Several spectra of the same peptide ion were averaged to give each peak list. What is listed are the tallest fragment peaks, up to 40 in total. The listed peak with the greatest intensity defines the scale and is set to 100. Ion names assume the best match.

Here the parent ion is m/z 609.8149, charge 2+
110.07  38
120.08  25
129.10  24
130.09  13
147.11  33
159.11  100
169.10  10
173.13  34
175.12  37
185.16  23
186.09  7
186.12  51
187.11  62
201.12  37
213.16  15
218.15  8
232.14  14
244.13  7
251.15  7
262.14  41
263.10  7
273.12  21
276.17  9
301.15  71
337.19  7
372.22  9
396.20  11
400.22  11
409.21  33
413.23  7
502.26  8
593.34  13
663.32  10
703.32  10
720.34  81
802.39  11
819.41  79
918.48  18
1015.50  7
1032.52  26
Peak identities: 159.11 is a2; 720.34 is y6; 819.41 is y7; 301.15 is b3; 187.11 is b2; 110.07 is immonium H; 175.12 is y1; 1032.52 is y9; 918.48 is y8; 396.20 is y3-NH3; 802.39 is y7-NH3; 400.22 is b4; 169.10 is b2-H2O; 663.32 is y5; 703.32 is y6-NH3; 276.17 is y2; 372.22 is a4; 413.23 is y3; 244.13 is int. VGS; 1015.50 is y9-NH3
Top hit: SVNVVGSYHTR
Confidence in the match: firm, 99%
Formula: C52H83N17O17
Monoisotopic mass: 1217.6153 Da
Explained intensity: 59%
Cleavages seen: 8 of 10
Taxon: Escherichia coli
Residues the ladder does not order: S1-V2, S7-Y8

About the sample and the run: Sample origin: Escherichia coli. The data were collected using HCD fragmentation.